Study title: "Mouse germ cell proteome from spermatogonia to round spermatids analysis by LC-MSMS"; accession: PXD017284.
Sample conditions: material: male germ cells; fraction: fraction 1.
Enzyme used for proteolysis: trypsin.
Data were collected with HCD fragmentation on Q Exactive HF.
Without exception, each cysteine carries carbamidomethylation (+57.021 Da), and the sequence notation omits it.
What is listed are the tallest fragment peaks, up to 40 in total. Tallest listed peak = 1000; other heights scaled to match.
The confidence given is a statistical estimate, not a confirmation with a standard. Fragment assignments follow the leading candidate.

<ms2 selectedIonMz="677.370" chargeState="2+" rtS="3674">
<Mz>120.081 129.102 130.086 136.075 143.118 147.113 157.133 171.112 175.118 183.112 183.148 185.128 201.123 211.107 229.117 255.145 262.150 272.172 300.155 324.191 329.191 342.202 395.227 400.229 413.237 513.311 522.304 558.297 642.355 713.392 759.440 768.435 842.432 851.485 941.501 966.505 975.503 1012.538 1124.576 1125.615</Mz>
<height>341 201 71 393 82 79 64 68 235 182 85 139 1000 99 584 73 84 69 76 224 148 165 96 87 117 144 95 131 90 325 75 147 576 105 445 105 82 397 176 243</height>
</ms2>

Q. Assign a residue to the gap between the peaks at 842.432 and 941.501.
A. The gap equals 99.069 and corresponds to valine (V), which has a residue mass of 99.068.

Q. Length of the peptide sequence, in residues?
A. A total of 13 residues.

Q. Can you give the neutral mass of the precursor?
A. It is 1352.725 Da, since (m/z − 1.00728) × 2 gives that value.

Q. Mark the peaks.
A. 175.12 y1, 272.17 y2, 329.19 y3, 400.23 y4, 513.31 y5, 642.36 y6, 713.39 y7, 842.43 y8, 941.50 y9, 1012.54 y10, 1125.62 y11, 229.12 b2, 342.20 b3, 413.24 b4, 255.15 y2-NH3, 211.11 b2-H2O, 324.19 b3-H2O, 395.23 b4-H2O, 201.12 a2, 143.12 internal AV-CO, 157.13 internal LA-CO, 171.11 internal AV, 185.13 internal LA, 300.16 internal AVE

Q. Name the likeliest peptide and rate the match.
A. {"EVLAVEAELAGPR": "99%"}